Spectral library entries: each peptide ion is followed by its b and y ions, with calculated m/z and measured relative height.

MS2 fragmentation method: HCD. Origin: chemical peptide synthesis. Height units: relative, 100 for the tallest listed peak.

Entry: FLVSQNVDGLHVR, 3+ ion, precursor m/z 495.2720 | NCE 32
175.119  26 [y1], 206.127  5 [y3^2+], 261.160  81 [b2], 274.187  18 [y2], 291.180  9 [y5^2+]
348.693  5 [y6^2+], 360.228  4 [b3], 398.227  4 [y7^2+], 411.246  39 [y3], 447.260  2 [b4]
455.249  10 [y8^2+], 519.278  8 [y9^2+], 524.330  7 [y4], 562.794  33 [y10^2+], 575.319  1 [b5]
581.352  71 [y5], 612.328  14 [y11^2+], 668.870  2 [y12^2+], 689.362  2 [b6], 696.379  100 [y6]
795.447  34 [y7], 909.490  57 [y8], 1037.549  5 [y9], 1124.581  9 [y10]

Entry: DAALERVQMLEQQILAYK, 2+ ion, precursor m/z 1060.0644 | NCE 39
147.113  79 [y1], 187.071  32 [b2], 258.108  71 [b3], 310.176  100 [y2], 371.193  25 [b4]
381.213  55 [y3], 494.297  32 [y4], 500.235  4 [b5], 507.755  27 [b9^2+], 564.298  11 [b10^2+]
607.381  12 [y5], 628.819  13 [b11^2+], 656.336  25 [b6], 692.848  5 [b12^2+], 755.405  21 [b7]
756.877  28 [b13^2+], 813.419  9 [b14^2+], 883.463  67 [b8], 1014.504  77 [b9], 1127.588  76 [b10]
1256.630  80 [b11], 1384.689  26 [b12], 1512.748  12 [b13]

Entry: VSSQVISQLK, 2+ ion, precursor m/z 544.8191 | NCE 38
147.113  18 [y1], 187.108  33 [b2], 260.197  28 [y2], 294.689  2 [y5^2+], 388.255  14 [y3]
402.198  26 [b4], 475.287  100 [y4], 501.267  4 [b5], 588.372  89 [y5], 687.440  68 [y6]
815.499  10 [y7], 902.531  25 [y8], 989.563  27 [y9]

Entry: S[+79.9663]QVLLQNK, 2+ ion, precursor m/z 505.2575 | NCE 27
147.113  10 [y1], 261.156  16 [y2], 296.064  12 [b2], 357.729  6 [y6^2+], 389.214  16 [y3]
395.133  20 [b3], 502.298  44 [y4], 615.382  100 [y5], 714.451  60 [y6]

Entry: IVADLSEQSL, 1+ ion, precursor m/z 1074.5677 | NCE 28
132.102  3 [y1], 213.160  24 [b2], 219.134  6 [y2], 284.197  7 [b3], 347.193  24 [y3]
399.224  100 [b4], 476.235  7 [y4], 512.308  42 [b5], 563.267  12 [y5], 599.340  21 [b6]
676.351  9 [y6], 728.383  23 [b7], 791.378  3 [y7], 856.441  25 [b8], 862.415  7 [y8]
943.473  15 [b9]

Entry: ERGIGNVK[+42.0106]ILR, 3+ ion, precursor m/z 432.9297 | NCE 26
175.119  21 [y1], 201.147  2 [y3^2+], 286.151  1 [b2], 286.200  12 [y4^2+], 288.203  31 [y2]
314.164  3 [b6^2+], 335.734  16 [y5^2+], 363.698  2 [b7^2+], 401.287  100 [y3], 448.751  1 [b8^2+]
456.257  6 [b4], 513.278  13 [b5], 571.393  91 [y4], 627.321  72 [b6], 670.461  11 [y5]
726.389  42 [b7], 784.504  2 [y6], 896.495  6 [b8]

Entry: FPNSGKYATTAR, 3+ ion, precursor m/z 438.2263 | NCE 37
175.119  31 [y1], 245.128  7 [b2], 246.156  11 [y2], 347.204  26 [y3], 359.171  2 [b3]
405.727  6 [y7^2+], 434.238  6 [y8^2+], 446.203  2 [b4], 448.251  64 [y4], 477.754  12 [y9^2+]
519.289  93 [y5], 534.775  15 [y10^2+], 583.302  5 [y11^2+], 631.320  2 [b6], 682.352  100 [y6]
810.447  9 [y7], 867.468  20 [y8], 954.500  18 [y9], 1068.543  9 [y10]

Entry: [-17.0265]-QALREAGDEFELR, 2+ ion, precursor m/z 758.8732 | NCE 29
175.119  39 [y1], 288.203  100 [y2], 296.160  4 [b3], 417.246  4 [y3], 452.262  8 [b4]
550.754  2 [b10^2+], 564.314  23 [y4], 581.304  7 [b5], 611.297  3 [y10^2+], 652.341  4 [b6]
667.839  2 [y11^2+], 693.357  69 [y5], 709.363  3 [b7], 808.384  4 [y6], 824.390  72 [b8]
865.405  16 [y7], 936.442  19 [y8], 953.432  26 [b9], 1065.485  14 [y9], 1100.501  10 [b10]
1229.543  55 [b11], 1342.627  11 [b12]

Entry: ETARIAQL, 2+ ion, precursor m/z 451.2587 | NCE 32
132.102  100 [y1], 231.098  16 [b2], 260.160  7 [y2], 331.198  4 [y3], 458.236  21 [b4]
571.320  14 [b5], 600.383  11 [y5], 642.357  70 [b6], 671.420  62 [y6], 770.416  59 [b7]
772.468  21 [y7]

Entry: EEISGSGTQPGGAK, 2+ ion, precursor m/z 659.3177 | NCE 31
147.113  3 [y1], 218.150  1 [y2], 259.092  69 [b2], 275.171  3 [y3], 332.193  3 [y4]
372.177  8 [b3], 429.246  77 [y5], 459.209  4 [b4], 473.733  4 [y11^2+], 516.230  2 [b5]
530.275  6 [y12^2+], 557.304  5 [y6], 603.262  2 [b6], 658.352  8 [y7], 715.373  32 [y8]
802.405  23 [y9], 859.427  59 [y10], 889.390  1 [b9], 946.459  100 [y11], 1059.543  24 [y12]